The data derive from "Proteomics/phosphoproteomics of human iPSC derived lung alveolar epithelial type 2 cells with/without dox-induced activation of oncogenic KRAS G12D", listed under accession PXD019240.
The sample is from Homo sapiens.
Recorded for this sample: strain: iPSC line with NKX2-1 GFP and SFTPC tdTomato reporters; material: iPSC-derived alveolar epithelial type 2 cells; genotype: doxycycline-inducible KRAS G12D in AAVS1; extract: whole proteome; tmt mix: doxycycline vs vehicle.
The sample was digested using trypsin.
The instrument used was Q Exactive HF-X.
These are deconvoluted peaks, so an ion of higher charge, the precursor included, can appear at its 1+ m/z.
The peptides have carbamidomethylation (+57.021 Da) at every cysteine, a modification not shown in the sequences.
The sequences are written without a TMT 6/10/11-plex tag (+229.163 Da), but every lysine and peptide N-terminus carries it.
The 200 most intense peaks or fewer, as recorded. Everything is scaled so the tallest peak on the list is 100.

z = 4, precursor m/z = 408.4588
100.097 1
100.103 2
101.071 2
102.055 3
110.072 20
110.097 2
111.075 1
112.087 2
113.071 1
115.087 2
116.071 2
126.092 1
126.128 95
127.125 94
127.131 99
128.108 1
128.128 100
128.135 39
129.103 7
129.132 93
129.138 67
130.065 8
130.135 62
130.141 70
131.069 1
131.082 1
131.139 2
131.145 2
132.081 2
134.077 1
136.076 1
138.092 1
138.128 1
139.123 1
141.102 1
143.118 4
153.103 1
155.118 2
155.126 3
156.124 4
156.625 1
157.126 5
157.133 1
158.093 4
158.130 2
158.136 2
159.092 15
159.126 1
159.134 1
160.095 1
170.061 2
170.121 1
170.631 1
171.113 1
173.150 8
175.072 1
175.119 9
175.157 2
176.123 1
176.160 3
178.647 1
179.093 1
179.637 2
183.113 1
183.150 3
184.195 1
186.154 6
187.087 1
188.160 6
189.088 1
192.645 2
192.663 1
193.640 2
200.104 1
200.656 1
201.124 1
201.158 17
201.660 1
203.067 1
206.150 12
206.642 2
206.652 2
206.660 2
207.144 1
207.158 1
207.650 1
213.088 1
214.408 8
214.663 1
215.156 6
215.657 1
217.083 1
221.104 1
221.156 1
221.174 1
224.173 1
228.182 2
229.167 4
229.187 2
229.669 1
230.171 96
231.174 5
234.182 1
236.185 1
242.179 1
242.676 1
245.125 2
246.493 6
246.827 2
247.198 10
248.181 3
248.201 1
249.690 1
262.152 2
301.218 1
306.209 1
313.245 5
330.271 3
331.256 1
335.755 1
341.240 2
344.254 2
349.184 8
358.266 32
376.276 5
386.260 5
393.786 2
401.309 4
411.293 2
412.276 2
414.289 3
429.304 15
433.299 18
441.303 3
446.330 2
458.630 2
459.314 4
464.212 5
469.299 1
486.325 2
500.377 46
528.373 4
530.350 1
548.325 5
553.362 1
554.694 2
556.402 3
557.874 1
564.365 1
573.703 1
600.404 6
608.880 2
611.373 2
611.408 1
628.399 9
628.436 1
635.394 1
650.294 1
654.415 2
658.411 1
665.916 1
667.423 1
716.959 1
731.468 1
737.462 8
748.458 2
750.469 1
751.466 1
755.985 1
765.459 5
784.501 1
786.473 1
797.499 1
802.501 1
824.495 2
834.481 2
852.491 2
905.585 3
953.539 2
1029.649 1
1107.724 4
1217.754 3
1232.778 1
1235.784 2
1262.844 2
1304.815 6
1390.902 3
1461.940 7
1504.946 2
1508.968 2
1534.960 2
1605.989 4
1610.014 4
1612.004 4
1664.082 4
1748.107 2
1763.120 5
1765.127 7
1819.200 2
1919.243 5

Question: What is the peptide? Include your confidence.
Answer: RLEHSEWDSSR (99%)

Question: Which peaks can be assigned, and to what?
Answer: 175.119 y1, 262.152 y2, 349.184 y3, 464.212 y4, 650.294 y5, 193.640 b1^2, 628.399 b3, 765.459 b4, 852.491 b5, 158.093 y1-NH3, 245.125 y2-NH3, 611.373 b3-NH3, 834.481 b5-H2O, 600.404 a3, 737.462 a4, 824.495 a5, 102.055 E immonium, 110.072 H immonium, 112.087 R-NH3 immonium, 159.092 W immonium, 230.171 whole tag, 126.128 tag reporter, 127.125 tag reporter, 127.131 tag reporter, 128.128 tag reporter, 128.135 tag reporter, 129.132 tag reporter, 129.138 tag reporter, 130.135 tag reporter, 130.141 tag reporter, 131.139 tag reporter, 131.145 tag reporter, 111.075 H immonium+i, 160.095 W immonium+i, 176.123 y1+i, 231.174 whole tag+i

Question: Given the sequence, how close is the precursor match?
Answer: Since the calculated m/z is 408.4588, the error works out to -0.1 ppm.

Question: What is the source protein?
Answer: Golgin subfamily B member 1 (GOLGB1, Q14789), residues 3180 to 3190.

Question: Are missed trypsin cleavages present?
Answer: Cleavage was missed after R1, for a total of 1.